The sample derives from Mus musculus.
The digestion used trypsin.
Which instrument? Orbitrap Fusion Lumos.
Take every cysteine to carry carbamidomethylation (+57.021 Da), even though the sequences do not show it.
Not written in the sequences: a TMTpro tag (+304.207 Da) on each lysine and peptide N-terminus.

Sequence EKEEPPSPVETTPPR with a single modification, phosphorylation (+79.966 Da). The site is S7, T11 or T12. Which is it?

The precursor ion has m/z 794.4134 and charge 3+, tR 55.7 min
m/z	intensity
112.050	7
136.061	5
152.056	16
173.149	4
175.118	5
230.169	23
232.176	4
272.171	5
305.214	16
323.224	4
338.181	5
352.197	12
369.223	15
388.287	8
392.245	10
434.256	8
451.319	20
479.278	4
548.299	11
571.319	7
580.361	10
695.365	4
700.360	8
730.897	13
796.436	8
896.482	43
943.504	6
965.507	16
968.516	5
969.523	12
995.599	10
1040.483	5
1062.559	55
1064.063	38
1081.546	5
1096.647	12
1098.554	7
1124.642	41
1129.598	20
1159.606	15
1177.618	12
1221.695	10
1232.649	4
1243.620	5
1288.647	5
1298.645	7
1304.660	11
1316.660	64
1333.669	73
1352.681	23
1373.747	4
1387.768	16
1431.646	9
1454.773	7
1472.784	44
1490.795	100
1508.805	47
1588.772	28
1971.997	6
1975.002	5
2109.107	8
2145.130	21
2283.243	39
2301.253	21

It sits on S7: EKEEPPS(ph)PVETTPPR. y(5) at 571.319, y(6) at 700.360 and y(8) at 896.482 can be matched with the modification on S7, but not with it on T11. When tested against y(5) at 571.319, y(6) at 700.360 and y(8) at 896.482, the placement at S7 holds and the placement at T12 does not.

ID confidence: 99%
Fragment assignments:
- 175.118: y(1)
- 272.171: y(2)
- 305.214: cleaved tag
- 352.197: y(3)-NH3
- 369.223: y(3)
- 434.256: b(1)
- 571.319: y(5)
- 700.360: y(6)
- 896.482: y(8)
- 965.507: y(9)-H3PO4
- 995.599: b(3)
- 1062.559: y(10)-H3PO4
- 1096.647: a(4)
- 1124.642: b(4)
- 1159.606: y(11)-H3PO4
- 1221.695: b(5)
- 1288.647: y(12)-H3PO4
- 1387.768: b(7)-H3PO4